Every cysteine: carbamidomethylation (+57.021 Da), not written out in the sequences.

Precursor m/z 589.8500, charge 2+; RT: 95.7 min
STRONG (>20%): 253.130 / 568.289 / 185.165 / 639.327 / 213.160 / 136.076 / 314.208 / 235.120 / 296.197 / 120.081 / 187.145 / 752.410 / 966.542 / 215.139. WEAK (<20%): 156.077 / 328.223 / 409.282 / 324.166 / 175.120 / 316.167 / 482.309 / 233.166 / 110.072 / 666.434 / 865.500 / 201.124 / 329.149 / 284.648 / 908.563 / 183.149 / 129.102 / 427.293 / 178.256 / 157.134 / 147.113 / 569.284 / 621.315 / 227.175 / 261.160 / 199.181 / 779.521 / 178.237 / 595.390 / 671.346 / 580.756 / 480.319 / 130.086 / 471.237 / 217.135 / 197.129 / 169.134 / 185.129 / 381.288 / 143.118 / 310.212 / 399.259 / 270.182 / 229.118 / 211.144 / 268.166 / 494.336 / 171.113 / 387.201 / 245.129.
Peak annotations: 156.077: y1 +H, 253.130: y2 +P, 324.166: y3 +A, 471.237: y4 +F, 568.289: y5 +P, 284.648: y5 2+, 639.327: y6 +A, 752.410: y7 +L, 865.500: y8 +L, 966.542: y9 +T, 213.160: b2 +LV, 314.208: b3 +T, 427.293: b4 +L, 235.120: y2-H2O, 296.197: b3-H2O, 409.282: b4-H2O, 908.563: b9-H2O, 185.165: a2, 157.134: internal LA-CO, 185.129: internal LA, 187.145: internal TL-CO, 197.129: internal TL-H2O, 199.181: internal LL-CO, 201.124: internal VT, 215.139: internal TL, 217.135: internal PF-CO, 227.175: internal LL, 245.129: internal PF, 310.212: internal TLL-H2O, 316.167: internal APF, 328.223: internal TLL, 387.201: internal APFA, 399.259: internal TLLA, 110.072: imm(H), 120.081: imm(F)
Possible identities:
1. LVTLLAPFAPH, firm
Monoisotopic mass: 1177.6859 Da | Cleavages seen: 9 of 10 | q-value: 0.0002 | Stretches of unproven order: L1-V2

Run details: Source species: Moorella thermoacetica ATCC 39073. The sample: strain: ATCC 39073. The enzyme used for digestion was trypsin. Acquisition details: instrument Orbitrap Fusion Lumos, fragmentation HCD.